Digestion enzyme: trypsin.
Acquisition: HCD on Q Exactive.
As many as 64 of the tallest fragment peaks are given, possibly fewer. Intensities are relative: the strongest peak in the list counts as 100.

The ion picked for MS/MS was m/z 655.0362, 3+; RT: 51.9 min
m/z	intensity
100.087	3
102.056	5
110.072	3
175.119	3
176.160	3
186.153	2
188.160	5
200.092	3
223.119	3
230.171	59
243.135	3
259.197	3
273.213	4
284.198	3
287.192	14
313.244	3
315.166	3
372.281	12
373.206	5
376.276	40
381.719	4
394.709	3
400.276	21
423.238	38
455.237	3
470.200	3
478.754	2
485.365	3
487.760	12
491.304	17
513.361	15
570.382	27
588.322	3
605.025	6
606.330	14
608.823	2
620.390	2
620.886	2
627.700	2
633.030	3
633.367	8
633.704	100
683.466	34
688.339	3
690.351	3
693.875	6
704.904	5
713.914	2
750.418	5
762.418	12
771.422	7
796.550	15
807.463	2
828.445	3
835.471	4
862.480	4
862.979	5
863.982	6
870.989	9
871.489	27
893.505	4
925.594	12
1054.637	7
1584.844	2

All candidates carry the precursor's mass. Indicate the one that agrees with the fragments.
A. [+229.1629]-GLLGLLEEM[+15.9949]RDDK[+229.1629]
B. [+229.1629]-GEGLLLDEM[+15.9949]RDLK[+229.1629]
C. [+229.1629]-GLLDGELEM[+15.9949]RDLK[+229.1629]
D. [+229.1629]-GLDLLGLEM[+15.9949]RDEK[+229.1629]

Choice A ([+229.1629]-GLLGLLEEM[+15.9949]RDDK[+229.1629]).

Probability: 0.99
Assigned peaks: 376.28 is y1 +K[+229.1629]; 491.30 is y2 +D; 606.33 is y3 +D; 381.72 is y4²⁺ +R; 455.24 is y5²⁺ +M[+15.9949]; 287.19 is b1 +[+229.1629]-G; 400.28 is b2 +L; 513.36 is b3 +L; 570.38 is b4 +G; 683.47 is b5 +L; 796.55 is b6 +L; 925.59 is b7 +E; 1054.64 is b8 +E; 588.32 is y3-H2O; 373.21 is y4-NH3²⁺; 423.24 is y5-CH4SO²⁺; 259.20 is a1; 372.28 is a2; 485.37 is a3; 633.70 is precursor-CH4SO³⁺; 243.14 is internal LE; 284.20 is internal LLG; 102.06 is immonium E; 230.17 is intact tag